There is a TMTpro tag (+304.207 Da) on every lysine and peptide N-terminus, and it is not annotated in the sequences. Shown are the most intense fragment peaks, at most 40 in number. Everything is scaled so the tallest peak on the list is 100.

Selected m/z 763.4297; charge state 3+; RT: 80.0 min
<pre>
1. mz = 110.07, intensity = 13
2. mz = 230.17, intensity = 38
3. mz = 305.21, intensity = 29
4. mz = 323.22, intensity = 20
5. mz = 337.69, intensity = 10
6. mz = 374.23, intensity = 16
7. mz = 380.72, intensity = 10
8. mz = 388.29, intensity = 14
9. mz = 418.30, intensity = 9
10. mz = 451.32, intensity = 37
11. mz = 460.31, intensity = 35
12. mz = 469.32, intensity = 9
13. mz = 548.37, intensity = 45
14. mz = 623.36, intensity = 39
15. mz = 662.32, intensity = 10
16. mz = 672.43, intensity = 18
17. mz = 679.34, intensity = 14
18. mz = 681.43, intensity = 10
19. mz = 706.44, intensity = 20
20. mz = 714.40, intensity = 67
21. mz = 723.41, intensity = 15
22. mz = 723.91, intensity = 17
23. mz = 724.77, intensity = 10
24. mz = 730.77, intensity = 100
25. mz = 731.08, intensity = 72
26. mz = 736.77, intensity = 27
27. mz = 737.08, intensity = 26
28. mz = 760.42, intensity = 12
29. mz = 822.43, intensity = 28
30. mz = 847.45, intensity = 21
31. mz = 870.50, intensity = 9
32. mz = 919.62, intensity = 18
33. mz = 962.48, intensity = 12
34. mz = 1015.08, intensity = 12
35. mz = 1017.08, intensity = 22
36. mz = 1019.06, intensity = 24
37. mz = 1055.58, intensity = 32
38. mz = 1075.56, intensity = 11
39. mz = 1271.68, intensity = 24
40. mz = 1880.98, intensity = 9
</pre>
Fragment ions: [(110.07, "imm H"), (305.21, "intact tag"), (380.72, "y4^2"), (418.30, "b1"), (451.32, "y1"), (460.31, "b3-H3PO4^2"), (623.36, "y3"), (672.43, "b7-H3PO4^2"), (730.77, "parent-H3PO4^3"), (760.42, "y4"), (847.45, "y5"), (870.50, "b11-H3PO4^2"), (919.62, "b3-H3PO4"), (962.48, "y6"), (1075.56, "y7"), (1271.68, "y9")]
Suggested sequence: LKS(+79.97)PVLDSHGDK 99%
Modified residues: phosphorylation on S3 | Theoretical neutral mass: 2287.2759 Da | Precursor error: -3.8 ppm | Share of listed intensity explained: 41% | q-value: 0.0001 | Measured neutral mass: 2287.267 Da

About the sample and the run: Sample details: fraction: 7. The protease here was trypsin. Fragmentation type: HCD.